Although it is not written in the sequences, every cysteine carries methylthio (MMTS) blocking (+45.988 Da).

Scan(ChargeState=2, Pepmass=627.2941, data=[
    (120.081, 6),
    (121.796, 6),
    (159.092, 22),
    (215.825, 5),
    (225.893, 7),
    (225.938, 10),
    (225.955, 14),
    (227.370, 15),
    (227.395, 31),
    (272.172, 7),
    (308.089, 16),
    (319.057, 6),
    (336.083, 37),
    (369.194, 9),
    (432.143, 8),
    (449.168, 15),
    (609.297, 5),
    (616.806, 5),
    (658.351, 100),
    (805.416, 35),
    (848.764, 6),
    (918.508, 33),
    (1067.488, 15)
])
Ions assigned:
- y6, 658.351
- b2, 336.083
- y7, 805.416
- y8, 918.508
- imm. W, 159.092
- a2, 308.089
- b3, 449.168
- y9, 1067.488
- y2, 272.172
- imm. F, 120.081
Suggested sequence: WCLFPTSTPR [99%]
Chemical formula: C57H84N14O14S2; Mass error: +0.3 ppm; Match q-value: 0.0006; Precursor neutral mass: 1252.574 Da; Residues whose order the peaks leave open: P5-T8, P9-R10

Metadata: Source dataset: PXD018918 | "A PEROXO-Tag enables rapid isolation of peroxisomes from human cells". Organism: Homo sapiens. Sample details: strain: HEK293T; material: whole-cell lysate; extract: none (whole-cell digest); pool: Control-PEROXO and HA-PEROXO cells combined, high pH fractionated. enzyme=trypsin. The peptides were measured on Q Exactive HF-X.